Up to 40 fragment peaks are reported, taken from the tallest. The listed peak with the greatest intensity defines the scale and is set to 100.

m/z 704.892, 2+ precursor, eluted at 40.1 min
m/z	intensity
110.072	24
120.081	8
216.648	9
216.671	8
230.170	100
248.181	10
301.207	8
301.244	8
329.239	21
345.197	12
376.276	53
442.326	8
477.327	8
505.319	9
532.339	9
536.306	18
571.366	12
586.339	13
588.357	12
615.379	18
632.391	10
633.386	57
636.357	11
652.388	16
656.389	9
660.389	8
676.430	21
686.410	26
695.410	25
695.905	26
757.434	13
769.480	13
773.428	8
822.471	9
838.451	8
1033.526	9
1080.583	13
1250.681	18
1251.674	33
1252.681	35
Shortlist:
  (tmt)-DVESLMEK(tmt) | 0.90
Share of listed intensity explained: 26% | Order not shown by the fragments: V2-L5
Fragment matches: 376.276: y1, 505.319: y2, 636.357: y3, 345.197: b1, 773.428: b5, 230.170: intact tag

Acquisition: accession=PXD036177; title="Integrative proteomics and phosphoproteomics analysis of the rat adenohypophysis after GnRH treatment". The analysed material came from Rattus norvegicus. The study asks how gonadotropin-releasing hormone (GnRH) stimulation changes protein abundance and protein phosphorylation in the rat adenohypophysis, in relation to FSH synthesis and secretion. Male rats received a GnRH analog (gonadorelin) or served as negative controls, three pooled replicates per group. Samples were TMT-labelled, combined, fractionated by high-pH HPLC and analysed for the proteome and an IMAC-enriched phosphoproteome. The protein sample was treated with trypsin for digestion. The mass spectrometer used was Q Exactive HF, with HCD as the fragmentation method.